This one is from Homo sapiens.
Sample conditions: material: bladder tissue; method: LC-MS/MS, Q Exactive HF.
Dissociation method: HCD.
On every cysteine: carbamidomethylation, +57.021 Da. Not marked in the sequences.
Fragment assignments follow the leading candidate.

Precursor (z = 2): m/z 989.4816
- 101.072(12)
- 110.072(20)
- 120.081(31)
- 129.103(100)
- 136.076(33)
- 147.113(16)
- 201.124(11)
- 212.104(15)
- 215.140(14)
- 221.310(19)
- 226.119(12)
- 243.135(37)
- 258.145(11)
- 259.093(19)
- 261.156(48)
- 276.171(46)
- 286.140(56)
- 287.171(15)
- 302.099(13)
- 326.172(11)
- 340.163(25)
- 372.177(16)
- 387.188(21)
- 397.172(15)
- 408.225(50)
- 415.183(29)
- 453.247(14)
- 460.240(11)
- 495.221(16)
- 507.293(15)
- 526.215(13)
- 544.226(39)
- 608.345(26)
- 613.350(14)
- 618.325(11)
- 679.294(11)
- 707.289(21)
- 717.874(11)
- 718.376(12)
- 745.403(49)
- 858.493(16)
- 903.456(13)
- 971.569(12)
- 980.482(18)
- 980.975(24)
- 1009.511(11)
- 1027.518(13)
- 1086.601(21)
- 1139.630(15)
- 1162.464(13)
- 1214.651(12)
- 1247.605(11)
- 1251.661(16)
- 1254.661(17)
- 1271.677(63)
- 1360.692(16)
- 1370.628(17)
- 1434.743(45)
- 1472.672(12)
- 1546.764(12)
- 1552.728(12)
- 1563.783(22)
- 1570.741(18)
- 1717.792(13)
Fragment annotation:
101.072 → immonium Q
110.072 → immonium H
120.081 → immonium F
136.076 → immonium Y
201.124 → int TV
215.140 → int LE-CO
243.135 → int LE
258.145 → a3
259.093 → int EE
261.156 → y2
276.171 → int FK
286.140 → b3
372.177 → int LEE
387.188 → a4
397.172 → b4-H2O
408.225 → y3
415.183 → b4
507.293 → y4
526.215 → b5-H2O
544.226 → b5
608.345 → y5
679.294 → a6
707.289 → b6
717.874 → y12^2
718.376 → y12^2 M+1
745.403 → y6
858.493 → y7
903.456 → y15^2
971.569 → y8
980.482 → p-H2O^2
980.975 → p-NH3^2
1086.601 → y9
1214.651 → y10
1254.661 → y11-NH3
1271.677 → y11
1370.628 → b12
1434.743 → y12
1546.764 → y13-NH3
1552.728 → b14-H2O
1563.783 → y13
1570.741 → b14
Assignment: GDLEEYGQDLLHTVFKN (confidence 99%)
Chemical formula: C88H132N22O30
Monoisotopic mass: 1976.9480 Da
Mass error: +0.3 ppm
Intensity explained: 71%
Backbone bonds with an ion: 14 of 16
Precursor neutral mass: 1976.949 Da